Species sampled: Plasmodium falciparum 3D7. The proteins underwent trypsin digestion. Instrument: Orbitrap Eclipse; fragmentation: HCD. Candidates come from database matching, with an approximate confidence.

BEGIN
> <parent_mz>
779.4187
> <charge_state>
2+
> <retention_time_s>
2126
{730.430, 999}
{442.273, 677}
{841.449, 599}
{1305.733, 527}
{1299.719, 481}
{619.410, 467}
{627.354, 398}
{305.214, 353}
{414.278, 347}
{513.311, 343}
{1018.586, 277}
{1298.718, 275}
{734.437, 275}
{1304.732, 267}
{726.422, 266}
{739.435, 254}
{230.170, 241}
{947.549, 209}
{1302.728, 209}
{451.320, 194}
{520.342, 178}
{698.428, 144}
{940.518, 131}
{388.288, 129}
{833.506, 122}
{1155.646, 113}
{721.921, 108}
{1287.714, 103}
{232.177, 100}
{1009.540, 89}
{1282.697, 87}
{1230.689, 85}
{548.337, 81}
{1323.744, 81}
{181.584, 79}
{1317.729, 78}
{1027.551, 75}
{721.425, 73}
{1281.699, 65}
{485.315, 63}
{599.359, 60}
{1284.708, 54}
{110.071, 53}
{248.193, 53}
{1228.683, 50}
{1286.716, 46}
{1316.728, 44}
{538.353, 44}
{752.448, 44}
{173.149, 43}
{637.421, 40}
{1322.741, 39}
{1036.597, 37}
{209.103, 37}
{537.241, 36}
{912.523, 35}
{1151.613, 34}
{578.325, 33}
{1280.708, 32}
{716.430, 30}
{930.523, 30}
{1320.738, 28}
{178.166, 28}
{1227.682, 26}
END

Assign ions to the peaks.
y1 451.320; b1 442.273; b2 513.311; b3 627.354; b4 726.422; b5 841.449; b6 940.518; y2-H3PO4 520.342; y3-H3PO4 619.410; y4-H3PO4 734.437; y5-H3PO4 833.506; y6-H3PO4 947.549; y7-H3PO4 1018.586; b7-H3PO4 1009.540; a1 414.278; a2 485.315; a3 599.359; a4 698.428; a6 912.523; parent-H3PO4++ 730.430; imm(H) 110.071; tag ion 305.214

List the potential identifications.
[+304.2071]-HANVDVS[+79.9663]K[+304.2071]
Conf.: 0.99